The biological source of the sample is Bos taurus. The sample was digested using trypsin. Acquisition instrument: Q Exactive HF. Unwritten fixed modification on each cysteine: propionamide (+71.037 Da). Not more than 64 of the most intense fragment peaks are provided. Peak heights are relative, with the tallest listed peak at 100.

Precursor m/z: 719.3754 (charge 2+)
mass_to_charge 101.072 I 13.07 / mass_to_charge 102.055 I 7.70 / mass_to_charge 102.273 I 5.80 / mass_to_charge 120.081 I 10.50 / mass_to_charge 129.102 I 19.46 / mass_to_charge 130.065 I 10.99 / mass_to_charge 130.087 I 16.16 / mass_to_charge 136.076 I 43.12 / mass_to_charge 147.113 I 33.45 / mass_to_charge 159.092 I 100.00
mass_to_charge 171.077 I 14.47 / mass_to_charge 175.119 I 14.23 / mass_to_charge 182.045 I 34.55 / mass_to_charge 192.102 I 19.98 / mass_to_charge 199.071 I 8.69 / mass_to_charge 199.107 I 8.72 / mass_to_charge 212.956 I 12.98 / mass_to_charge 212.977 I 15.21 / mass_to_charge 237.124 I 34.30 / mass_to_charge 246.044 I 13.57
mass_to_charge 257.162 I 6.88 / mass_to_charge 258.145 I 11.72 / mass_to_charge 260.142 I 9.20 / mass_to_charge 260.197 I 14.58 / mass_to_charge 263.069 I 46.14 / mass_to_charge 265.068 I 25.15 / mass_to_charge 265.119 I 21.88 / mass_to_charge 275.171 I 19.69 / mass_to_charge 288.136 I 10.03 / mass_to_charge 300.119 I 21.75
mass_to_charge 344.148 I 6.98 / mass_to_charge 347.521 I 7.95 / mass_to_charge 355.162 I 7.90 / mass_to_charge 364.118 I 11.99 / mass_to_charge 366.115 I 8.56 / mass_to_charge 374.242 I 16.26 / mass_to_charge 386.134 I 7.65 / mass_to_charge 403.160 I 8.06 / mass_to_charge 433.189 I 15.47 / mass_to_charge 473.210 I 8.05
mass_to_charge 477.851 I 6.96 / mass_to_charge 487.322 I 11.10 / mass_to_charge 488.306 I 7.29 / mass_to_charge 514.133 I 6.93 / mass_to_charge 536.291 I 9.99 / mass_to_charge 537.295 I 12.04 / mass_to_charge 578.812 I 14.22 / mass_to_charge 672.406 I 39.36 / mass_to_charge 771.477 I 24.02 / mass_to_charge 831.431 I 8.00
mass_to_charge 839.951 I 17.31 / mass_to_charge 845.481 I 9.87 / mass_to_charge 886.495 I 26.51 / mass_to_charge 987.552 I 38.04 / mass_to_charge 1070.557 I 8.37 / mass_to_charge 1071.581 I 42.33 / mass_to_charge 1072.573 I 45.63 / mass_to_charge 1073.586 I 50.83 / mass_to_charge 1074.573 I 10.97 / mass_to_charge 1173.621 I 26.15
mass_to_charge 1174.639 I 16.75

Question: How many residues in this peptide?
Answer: Length: 12 residues.

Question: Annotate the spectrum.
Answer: Q immonium 101.07; y1-H2O 129.10; y1-NH3 130.09; Y immonium 136.08; y1 147.11; W immonium 159.09; a2 237.12; y2-H2O 257.16; y2-NH3 258.15; internal-TW-CO 260.14; b2 265.12; y2 275.17; internal-TW 288.14; y3 374.24; internal-WTD 403.16; b3-H2O 433.19; y4 487.32; y10-NH3^2+ 578.81; y6 672.41; y7 771.48; y8 886.50; y9 987.55; y10 1173.62

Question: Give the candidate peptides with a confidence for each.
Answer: YTWTDVGQLVQK - firm

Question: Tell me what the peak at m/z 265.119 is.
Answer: The peak at m/z 265.119 is b2: the first 2 residues (YT), charge 1+.

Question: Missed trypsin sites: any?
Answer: No site was missed.

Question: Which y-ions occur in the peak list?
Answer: y1, y2, y3, y4, y6, y7, y8, y9 and y10.